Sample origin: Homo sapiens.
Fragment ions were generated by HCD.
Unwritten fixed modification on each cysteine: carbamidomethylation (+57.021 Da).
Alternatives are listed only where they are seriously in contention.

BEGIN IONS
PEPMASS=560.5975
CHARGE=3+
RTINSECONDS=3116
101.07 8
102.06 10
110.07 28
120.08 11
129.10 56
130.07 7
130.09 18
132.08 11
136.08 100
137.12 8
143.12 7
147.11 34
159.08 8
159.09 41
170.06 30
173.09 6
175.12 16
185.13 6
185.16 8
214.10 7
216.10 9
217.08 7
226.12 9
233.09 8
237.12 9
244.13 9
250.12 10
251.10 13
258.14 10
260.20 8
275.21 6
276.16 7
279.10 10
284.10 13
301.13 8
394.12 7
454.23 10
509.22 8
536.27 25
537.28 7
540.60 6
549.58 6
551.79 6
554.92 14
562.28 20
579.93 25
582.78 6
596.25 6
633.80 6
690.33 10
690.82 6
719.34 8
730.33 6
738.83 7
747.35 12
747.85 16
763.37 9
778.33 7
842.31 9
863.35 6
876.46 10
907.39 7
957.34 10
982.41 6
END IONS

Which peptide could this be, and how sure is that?
#1 WNNTAADDKQPYEK	99%

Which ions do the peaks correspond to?
| m/z | ion |
|---|---|
| 101.07 | imm(Q) |
| 102.06 | imm(E) |
| 129.10 | y1-H2O |
| 130.07 | y2-NH3^2 |
| 130.09 | y1-NH3 |
| 136.08 | imm(Y) |
| 147.11 | y1 |
| 159.09 | imm(W) |
| 226.12 | int TAA-H2O |
| 244.13 | int TAA |
| 258.14 | y2-H2O |
| 276.16 | y2 |
| 284.10 | b2-NH3 |
| 301.13 | b2 |
| 454.23 | y7^2 |
| 536.27 | y4 |
| 554.92 | precursor-NH3^3 |
| 582.78 | y10^2 |
| 690.33 | y12^2 |
| 738.83 | y13-NH3^2 |
| 747.35 | y13^2 |
| 747.85 | y13^2 iso1 |

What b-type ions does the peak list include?
b2.

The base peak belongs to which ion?
mz=136.08; ion=imm(Y); description=the immonium ion of tyrosine